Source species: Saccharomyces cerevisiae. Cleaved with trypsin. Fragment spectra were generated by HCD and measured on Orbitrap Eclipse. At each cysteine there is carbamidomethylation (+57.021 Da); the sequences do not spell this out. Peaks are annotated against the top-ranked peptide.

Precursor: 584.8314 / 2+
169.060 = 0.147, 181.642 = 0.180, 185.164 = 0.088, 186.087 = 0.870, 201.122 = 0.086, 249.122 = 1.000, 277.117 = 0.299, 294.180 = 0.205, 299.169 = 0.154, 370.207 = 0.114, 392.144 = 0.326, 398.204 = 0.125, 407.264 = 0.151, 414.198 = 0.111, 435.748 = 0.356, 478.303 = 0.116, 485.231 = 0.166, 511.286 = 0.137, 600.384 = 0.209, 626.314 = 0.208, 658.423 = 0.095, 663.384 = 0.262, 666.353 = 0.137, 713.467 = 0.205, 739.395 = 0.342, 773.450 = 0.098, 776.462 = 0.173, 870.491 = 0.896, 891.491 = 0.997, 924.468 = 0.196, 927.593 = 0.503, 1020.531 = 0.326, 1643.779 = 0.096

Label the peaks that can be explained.
m/z 658.423: y6
m/z 773.450: y7
m/z 870.491: y8
m/z 435.748: y8 2+
m/z 186.087: b2
m/z 299.169: b3
m/z 924.468: b9
m/z 169.060: b2-NH3
m/z 1020.531: b10-NH3
m/z 398.204: PDGK internal
m/z 511.286: PDGKL internal
m/z 626.314: PDGKLD internal

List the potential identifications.
ANLPDGKLDLL (99%)

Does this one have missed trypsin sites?
Number missed: 1, directly after K7.

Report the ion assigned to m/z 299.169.
It is b3 at m/z 299.169: the first 3 residues (ANL), charge 1+.

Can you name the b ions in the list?
b2, b3 and b9.

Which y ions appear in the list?
y6, y7 and y8.